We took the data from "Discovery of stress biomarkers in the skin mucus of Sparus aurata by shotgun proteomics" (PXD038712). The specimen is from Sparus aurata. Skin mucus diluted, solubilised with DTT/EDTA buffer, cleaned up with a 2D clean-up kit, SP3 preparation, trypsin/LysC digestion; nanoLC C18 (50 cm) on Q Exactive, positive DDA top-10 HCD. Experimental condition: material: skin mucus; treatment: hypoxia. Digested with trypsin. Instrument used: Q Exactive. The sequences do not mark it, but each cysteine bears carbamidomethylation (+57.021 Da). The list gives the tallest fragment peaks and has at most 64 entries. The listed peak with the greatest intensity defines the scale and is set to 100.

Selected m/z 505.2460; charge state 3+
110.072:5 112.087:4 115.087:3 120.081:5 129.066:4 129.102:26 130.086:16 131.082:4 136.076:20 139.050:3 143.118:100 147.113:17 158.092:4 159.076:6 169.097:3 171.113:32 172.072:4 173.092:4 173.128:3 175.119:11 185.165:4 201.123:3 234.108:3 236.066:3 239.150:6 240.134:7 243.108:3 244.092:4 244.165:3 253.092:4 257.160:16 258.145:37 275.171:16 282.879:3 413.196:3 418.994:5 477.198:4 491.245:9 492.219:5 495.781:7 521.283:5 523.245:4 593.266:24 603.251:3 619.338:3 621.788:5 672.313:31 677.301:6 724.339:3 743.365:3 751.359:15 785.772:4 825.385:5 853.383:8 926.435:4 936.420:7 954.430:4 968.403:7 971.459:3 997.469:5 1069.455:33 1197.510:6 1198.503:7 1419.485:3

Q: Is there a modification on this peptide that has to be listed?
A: No modifications to list.

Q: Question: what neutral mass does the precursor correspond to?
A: 1512.716 Da = 3 × (m/z − 1.00728).

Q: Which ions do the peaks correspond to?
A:
147.11 → y(1)
275.17 → y(2)
491.25 → y(4)
751.36 → y(6)
621.79 → y(10) 2+
672.31 → y(11) 2+
171.11 → b(2)
129.10 → y(1)-H2O
130.09 → y(1)-NH3
257.16 → y(2)-H2O
258.15 → y(2)-NH3
143.12 → a(2)
244.17 → a(3)
131.08 → internal-TG-CO
159.08 → internal-TG
173.13 → internal-VT-CO
201.12 → internal-VT
244.09 → internal-DQ
477.20 → internal-DPYT
492.22 → internal-GYRD
112.09 → R-NH3 immonium
136.08 → Y immonium

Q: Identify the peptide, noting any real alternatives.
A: AVTGYRDPYTDQK - secure, 99%

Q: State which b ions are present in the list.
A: b2.

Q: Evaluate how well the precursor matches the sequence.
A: We calculate m/z 505.2476, so the error is -3.1 ppm.